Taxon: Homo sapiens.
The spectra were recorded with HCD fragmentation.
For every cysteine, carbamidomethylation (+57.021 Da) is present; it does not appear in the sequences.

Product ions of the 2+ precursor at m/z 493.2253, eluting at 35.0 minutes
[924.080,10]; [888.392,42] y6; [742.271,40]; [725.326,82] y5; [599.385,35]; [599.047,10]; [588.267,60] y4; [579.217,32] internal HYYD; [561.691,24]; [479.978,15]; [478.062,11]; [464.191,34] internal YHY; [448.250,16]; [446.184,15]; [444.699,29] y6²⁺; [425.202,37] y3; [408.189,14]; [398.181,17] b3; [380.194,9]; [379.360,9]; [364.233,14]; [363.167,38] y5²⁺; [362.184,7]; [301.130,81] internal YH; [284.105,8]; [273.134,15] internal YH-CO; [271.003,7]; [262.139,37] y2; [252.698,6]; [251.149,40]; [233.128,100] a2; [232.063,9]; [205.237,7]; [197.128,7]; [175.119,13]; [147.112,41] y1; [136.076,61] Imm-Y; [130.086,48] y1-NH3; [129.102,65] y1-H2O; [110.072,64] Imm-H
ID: PYHYYDK (confidence 99%)
Theoretical neutral mass: 984.4341 Da
Mass error: +1.9 ppm
Share of listed intensity explained: 73%
Cleavages seen: 6 of 6
Stretches of unproven order: none